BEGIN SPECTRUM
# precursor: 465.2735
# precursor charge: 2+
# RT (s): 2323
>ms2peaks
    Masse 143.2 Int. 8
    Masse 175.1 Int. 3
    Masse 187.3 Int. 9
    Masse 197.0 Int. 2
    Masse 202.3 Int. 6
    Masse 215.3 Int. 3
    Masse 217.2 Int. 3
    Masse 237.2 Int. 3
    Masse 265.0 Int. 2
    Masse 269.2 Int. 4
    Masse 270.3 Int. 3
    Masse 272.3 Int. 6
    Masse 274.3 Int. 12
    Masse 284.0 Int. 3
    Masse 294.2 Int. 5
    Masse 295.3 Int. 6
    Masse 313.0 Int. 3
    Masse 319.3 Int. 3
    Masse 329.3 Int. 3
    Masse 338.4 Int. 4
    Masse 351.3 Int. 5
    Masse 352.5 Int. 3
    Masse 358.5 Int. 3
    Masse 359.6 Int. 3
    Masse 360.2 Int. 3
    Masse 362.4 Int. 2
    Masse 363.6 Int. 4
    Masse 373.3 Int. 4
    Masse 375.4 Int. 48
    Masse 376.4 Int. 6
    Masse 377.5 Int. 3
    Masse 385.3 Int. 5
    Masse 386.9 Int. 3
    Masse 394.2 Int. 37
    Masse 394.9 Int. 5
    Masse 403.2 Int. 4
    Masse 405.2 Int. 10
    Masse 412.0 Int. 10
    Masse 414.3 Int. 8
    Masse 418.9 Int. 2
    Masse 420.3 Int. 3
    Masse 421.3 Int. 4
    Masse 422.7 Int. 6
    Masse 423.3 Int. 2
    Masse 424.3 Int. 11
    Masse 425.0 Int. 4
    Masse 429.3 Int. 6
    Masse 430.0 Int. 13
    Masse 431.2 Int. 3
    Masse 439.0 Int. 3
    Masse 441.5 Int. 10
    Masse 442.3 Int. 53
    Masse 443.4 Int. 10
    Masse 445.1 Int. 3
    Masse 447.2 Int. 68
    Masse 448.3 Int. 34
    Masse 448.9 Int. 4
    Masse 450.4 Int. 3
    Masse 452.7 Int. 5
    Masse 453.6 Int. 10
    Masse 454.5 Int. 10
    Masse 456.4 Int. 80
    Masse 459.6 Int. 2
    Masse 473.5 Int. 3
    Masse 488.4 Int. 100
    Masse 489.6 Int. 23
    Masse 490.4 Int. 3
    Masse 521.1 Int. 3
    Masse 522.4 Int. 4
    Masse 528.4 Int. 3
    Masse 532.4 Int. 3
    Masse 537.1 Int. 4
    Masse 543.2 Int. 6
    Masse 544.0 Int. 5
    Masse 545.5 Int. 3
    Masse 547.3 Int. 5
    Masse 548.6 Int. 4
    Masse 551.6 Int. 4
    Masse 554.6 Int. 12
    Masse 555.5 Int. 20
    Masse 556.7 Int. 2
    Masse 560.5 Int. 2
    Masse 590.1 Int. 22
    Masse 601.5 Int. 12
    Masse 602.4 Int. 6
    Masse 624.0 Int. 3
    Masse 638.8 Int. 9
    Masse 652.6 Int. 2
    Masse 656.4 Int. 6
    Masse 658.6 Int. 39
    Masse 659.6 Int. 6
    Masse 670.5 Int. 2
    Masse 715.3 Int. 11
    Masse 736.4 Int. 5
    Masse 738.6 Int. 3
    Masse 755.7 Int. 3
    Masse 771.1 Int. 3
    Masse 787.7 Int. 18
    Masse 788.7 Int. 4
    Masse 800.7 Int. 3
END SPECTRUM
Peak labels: y1 at 175.1, y2 at 274.3, y3 at 375.4, y4 at 488.4, y5 at 601.5, y6 at 658.6, y7 at 787.7, y8(2+) at 430.0, b2 at 143.2, b3 at 272.3, b4 at 329.3, b5 at 442.3, b6 at 555.5, b7 at 656.4, b8 at 755.7, b5-H2O at 424.3, a5 at 414.3, precursor-H2O(2+) at 456.4, y3 M+1 at 376.4, b5 M+1 at 443.4, y4 M+1 at 489.6, y5 M+1 at 602.4, y6 M+1 at 659.6, y7 M+1 at 788.7
Rank 1: AAQ[Deamidated]GILTVR
P(correct): 0.99
Modified residues: deamidation on Q3; Calculated mass: 928.5342 Da; Intensity explained: 51%; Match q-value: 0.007; Precursor neutral mass: 928.532 Da

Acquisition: Cleaved with trypsin. Fragment ions were generated by CID. Fragments were measured at unit resolution, so match them within 0.5 m/z.